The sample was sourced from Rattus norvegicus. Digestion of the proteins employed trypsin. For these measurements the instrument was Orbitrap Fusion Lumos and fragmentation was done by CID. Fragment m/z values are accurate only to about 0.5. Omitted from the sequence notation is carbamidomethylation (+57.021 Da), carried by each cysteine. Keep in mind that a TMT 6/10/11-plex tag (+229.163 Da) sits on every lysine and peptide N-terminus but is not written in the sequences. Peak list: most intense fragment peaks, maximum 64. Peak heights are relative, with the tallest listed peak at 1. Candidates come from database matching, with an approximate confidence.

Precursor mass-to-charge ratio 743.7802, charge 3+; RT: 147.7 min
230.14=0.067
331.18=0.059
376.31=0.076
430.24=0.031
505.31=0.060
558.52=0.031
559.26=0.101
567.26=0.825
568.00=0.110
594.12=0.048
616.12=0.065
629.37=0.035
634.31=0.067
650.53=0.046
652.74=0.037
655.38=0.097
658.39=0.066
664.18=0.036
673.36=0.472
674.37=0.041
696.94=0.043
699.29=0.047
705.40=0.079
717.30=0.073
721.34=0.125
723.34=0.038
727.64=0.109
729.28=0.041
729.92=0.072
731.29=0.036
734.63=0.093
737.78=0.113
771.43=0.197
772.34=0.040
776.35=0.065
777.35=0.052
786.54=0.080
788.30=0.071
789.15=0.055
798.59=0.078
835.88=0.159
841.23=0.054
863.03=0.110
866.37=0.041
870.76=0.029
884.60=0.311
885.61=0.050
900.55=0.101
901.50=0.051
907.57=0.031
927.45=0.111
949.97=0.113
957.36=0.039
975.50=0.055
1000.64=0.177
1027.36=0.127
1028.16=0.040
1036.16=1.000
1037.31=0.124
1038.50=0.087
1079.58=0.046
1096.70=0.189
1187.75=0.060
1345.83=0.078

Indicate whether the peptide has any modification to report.
Nope.

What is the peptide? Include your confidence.
TVEVLLPDKAAEEK, secure

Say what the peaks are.
567.26 = y6 2+; 673.36 = y8 2+; 884.60 = b6; 771.43 = b5; 1096.70 = b8; 835.88 = y11 2+; 721.34 = y9-NH3 2+ or y9-H2O 2+; 949.97 = y13 2+; 737.78 = precursor-H2O 3+; 927.45 = b13 2+; 863.03 = b12 2+; 727.64 = b9 2+; 900.55 = y12 2+; 559.26 = b3; 786.54 = y10 2+; 705.40 = y4; 1345.83 = y8; 798.59 = b11 2+; 376.31 = y1; 729.92 = y9 2+; 634.31 = y3; 658.39 = b4; 776.35 = y5; 505.31 = y2; 331.18 = b1; 885.61 = b6 isotope; 772.34 = b5 isotope; 430.24 = b2

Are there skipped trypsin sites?
1; cleavage was missed after K9.